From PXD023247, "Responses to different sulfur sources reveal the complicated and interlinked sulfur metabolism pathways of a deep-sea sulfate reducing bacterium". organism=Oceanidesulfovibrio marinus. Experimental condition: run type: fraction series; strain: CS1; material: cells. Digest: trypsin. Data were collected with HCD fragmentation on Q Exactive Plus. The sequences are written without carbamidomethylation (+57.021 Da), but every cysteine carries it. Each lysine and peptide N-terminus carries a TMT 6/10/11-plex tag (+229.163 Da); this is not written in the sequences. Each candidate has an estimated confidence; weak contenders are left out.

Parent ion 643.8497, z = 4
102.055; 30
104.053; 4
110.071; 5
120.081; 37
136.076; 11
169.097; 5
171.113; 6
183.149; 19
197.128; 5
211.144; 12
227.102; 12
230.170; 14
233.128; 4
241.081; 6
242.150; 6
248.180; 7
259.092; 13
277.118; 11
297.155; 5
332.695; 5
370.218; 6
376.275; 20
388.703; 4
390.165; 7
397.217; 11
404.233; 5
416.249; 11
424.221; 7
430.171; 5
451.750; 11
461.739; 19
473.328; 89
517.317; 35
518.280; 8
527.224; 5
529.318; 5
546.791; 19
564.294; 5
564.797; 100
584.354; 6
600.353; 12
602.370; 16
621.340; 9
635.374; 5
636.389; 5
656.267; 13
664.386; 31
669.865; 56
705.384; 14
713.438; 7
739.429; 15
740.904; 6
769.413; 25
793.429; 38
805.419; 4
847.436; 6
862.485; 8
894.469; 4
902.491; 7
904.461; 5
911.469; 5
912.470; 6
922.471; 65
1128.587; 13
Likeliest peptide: SSIFEELGAAPLPEYHEPK
Probability: 0.99
Elemental formula: C113[13C]8H184N24[15N]2O35 | Theoretical neutral mass: 2571.3626 Da | Mass error: +2.7 ppm | Measured neutral mass: 2571.370 Da | Order not fixed by the main ion series: S1-S2, P13-E14
Annotated peaks: 376.275 -> y1; 473.328 -> y2; 602.370 -> y3; 739.429 -> y4; 370.218 -> y4 2+; 902.491 -> y5; 451.750 -> y5 2+; 1128.587 -> y7; 564.797 -> y7 2+; 621.340 -> y8 2+; 669.865 -> y9 2+; 705.384 -> y10 2+; 740.904 -> y11 2+; 769.413 -> y12 2+; 404.233 -> b2; 517.317 -> b3; 664.386 -> b4; 793.429 -> b5; 922.471 -> b6; 584.354 -> y3-H2O; 904.461 -> b6-H2O; 636.389 -> a4; 169.097 -> AP internal; 171.113 -> LG internal; 183.149 -> PL-CO internal; 211.144 -> PL internal; 227.102 -> PE internal; 241.081 -> EE-H2O internal; 242.150 -> LGA internal; 259.092 -> EE internal; 277.118 -> FE internal; 297.155 -> GAAP internal; 390.165 -> PEY internal; 430.171 -> EYH internal; 527.224 -> PEYH internal; 656.267 -> PEYHE internal; 102.055 -> imm(E); 110.071 -> imm(H); 120.081 -> imm(F); 136.076 -> imm(Y); 230.170 -> tag ion